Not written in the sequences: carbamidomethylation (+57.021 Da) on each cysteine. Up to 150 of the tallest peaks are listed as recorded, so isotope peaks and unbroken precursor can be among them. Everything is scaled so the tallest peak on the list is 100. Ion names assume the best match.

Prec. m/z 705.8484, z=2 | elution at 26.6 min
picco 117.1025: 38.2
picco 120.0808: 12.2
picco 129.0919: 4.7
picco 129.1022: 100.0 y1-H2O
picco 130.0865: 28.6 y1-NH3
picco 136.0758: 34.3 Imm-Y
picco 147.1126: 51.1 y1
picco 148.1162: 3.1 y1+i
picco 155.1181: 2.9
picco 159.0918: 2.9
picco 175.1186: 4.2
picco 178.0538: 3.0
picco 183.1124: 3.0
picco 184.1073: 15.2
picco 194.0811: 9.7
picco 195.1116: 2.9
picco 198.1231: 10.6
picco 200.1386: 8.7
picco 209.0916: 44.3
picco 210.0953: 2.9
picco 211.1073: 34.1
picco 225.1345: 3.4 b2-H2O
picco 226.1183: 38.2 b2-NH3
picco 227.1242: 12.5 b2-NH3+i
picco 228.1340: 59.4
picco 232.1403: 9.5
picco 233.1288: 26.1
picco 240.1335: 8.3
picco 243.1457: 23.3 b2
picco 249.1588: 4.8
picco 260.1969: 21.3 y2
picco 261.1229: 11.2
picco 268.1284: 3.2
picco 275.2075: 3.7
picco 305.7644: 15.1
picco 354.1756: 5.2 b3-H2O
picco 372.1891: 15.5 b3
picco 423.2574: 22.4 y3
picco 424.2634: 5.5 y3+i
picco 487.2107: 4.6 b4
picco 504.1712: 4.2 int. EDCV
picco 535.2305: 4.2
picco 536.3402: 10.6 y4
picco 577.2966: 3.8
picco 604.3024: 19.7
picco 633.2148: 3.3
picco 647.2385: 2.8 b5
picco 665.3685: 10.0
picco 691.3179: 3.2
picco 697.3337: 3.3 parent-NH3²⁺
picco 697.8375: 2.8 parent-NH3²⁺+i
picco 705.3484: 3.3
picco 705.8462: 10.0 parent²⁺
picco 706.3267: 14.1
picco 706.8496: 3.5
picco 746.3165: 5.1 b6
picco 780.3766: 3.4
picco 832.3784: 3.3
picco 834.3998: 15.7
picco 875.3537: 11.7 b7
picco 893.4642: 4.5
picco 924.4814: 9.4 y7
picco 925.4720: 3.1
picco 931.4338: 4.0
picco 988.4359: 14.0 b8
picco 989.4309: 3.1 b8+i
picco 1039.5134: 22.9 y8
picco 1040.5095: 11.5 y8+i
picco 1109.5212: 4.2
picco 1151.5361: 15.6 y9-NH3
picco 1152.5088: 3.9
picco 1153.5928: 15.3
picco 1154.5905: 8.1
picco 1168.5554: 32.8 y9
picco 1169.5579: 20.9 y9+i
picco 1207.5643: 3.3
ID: NKEDCVEIYIK
Confidence: 0.99
PTMs: only the fixed ones | Formula: C61H99N15O21S | Monoisotopic mass: 1409.6861 Da | Intensity explained: 54% | Bond coverage: 9 of 10 | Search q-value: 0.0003 | Protein's organism: Homo sapiens | Precursor neutral mass: 1409.682 Da

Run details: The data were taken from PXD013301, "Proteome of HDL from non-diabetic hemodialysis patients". Taxonomy: Homo sapiens. The study characterises the protein composition of HDL particles isolated from plasma of non-diabetic hemodialysis patients and compares it with HDL from healthy potential kidney donors. Label-free quantification identifies HDL proteins that are more or less abundant in hemodialysis patients. Digestion: trypsin. Mass spectrometer used: Q Exactive.